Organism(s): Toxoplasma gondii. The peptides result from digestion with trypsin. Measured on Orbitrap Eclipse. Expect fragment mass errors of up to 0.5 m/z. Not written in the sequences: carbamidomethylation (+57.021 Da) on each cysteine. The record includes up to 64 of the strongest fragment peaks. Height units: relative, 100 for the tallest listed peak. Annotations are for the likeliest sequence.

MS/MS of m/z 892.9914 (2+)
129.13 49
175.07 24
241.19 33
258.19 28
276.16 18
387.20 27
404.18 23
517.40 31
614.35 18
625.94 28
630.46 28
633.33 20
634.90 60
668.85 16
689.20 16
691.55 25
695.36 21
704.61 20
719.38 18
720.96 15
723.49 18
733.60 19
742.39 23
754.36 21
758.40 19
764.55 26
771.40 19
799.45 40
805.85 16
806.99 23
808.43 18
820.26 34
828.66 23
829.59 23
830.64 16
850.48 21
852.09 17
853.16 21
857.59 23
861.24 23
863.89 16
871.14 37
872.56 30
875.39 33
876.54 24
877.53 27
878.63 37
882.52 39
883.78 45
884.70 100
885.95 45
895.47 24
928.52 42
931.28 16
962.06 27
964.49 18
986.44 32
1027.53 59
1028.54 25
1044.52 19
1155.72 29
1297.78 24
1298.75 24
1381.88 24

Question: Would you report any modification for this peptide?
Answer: No, none.

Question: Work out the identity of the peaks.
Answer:
y2 276.16
y3 404.18
y4 517.40
y5 630.46
y6 758.40
y7 857.59
y13++ 764.55
b2 258.19
b7 799.45
b8 928.52
b9 1027.53
b10 1155.72
b11++ 634.90
b12 1381.88
b12++ 691.55
b14++ 820.26
y1-H2O 129.13
y3-NH3 387.20
b2-NH3 241.19
precursor-H2O++ 883.78
b9 13C 1028.54

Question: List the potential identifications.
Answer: TRPTEVDEVKLLQEK
Estimated probability: 0.99

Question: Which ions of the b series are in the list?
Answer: b2, b7, b8, b9, b10, b11, b12 and b14.